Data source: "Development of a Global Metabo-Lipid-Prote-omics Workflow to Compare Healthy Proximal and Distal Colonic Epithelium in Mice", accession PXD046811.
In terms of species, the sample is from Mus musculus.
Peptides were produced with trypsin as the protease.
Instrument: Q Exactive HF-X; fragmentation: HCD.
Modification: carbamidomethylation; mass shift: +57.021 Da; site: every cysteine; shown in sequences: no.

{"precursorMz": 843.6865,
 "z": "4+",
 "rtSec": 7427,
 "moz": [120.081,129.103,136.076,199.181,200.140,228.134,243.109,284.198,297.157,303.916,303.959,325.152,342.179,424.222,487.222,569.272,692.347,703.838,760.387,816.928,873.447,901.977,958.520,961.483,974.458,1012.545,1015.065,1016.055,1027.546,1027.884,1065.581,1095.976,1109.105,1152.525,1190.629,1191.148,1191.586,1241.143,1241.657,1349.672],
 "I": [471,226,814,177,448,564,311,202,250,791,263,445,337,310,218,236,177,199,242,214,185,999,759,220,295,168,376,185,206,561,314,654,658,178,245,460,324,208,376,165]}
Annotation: 961.483 y8, 703.838 y12^2+, 760.387 y13^2+ +L, 816.928 y14^2+ +L, 901.977 y16^2+ +GL, 958.520 y17^2+ +I, 1015.065 y18^2+ +L, 1065.581 y19^2+ +T, 1109.105 y20^2+ +S, 1190.629 y21^2+ +Y, 1241.143 y22^2+ +T, 243.109 b2 +QN, 342.179 b3 +V, 129.103 y1-H2O, 325.152 b3-NH3, 424.222 b4-NH3, 974.458 b9-H2O, 284.198 int LIG, 120.081 imm F, 136.076 imm Y
Possible peptides:
#1 QNVVFSSETYSTLIGLLLSKDDFTQAMHVK | 90%
Elemental formula: C151H239N37O48S
Calculated monoisotopic mass: 3370.7119 Da
From protein: Leucine-rich PPR motif-containing protein, mitochondrial (Lrpprc, Q6PB66)